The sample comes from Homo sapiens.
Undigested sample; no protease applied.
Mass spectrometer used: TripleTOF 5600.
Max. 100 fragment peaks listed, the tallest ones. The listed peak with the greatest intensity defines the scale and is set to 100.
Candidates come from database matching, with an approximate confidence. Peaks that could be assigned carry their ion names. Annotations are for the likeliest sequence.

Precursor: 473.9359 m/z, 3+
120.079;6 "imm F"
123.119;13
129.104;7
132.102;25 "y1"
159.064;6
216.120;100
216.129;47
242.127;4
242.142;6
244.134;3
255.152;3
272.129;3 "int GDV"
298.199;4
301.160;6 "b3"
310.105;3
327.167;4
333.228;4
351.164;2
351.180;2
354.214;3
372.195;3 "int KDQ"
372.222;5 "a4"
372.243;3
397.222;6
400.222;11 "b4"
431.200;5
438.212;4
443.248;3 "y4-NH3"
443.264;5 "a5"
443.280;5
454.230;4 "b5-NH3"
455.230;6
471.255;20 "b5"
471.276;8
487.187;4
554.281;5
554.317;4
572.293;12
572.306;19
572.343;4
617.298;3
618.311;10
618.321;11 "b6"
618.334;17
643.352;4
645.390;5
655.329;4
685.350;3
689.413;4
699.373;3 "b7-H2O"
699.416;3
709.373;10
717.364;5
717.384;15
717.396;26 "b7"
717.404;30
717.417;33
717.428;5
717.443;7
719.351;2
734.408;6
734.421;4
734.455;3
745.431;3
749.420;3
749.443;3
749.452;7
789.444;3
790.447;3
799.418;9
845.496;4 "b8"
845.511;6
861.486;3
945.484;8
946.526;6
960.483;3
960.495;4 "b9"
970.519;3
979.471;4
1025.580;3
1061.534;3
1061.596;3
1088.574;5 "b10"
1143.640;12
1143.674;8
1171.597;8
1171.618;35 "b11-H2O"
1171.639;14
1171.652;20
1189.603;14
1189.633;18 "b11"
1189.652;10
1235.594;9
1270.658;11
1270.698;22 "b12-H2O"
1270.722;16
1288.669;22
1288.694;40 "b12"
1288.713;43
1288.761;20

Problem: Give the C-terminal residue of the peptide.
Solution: Leucine or isoleucine, i.e. L/I.

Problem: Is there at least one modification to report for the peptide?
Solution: No, nothing to report.

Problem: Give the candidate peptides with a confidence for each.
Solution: KGDVAFVKDQTVI
Confidence: 99%
Not ruled out: none found

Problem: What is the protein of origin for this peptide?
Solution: Serotransferrin (TF, Q29443, Bos taurus), residues 553 to 565.

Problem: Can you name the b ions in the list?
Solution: b3, b4, b5, b6, b7, b8, b9, b10, b11 and b12.

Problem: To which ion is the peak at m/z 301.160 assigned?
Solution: m/z 301.160 is assigned as b3, that is, the first 3 residues (KGD), charge 1+.